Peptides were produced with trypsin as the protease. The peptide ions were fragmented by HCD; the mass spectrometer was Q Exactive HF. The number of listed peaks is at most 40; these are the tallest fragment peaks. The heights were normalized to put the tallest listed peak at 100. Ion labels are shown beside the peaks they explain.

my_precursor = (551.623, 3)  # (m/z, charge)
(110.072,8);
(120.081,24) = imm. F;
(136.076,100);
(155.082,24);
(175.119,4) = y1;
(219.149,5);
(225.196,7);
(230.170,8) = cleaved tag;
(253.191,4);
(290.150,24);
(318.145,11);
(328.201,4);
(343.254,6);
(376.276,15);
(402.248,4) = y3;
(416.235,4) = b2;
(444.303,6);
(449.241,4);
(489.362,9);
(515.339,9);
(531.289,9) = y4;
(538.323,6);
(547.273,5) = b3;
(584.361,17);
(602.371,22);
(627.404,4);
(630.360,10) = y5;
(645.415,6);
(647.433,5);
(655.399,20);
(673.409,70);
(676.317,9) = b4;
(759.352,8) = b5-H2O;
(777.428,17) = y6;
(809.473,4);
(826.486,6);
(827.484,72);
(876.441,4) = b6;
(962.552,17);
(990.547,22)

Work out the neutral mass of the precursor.
A neutral mass of 1651.847 Da follows from (m/z − 1.00728) × 3.

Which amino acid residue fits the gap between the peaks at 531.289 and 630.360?
The gap is 99.071, which matches valine (V), residue mass 99.068.

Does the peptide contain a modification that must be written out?
Yes, the peptide bears a TMT 6/10/11-plex tag on the N-terminus.

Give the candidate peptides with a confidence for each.
(+229.16)-GEMETVFVENLR
ID confidence: 99%

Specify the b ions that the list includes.
b2, b3, b4 and b6.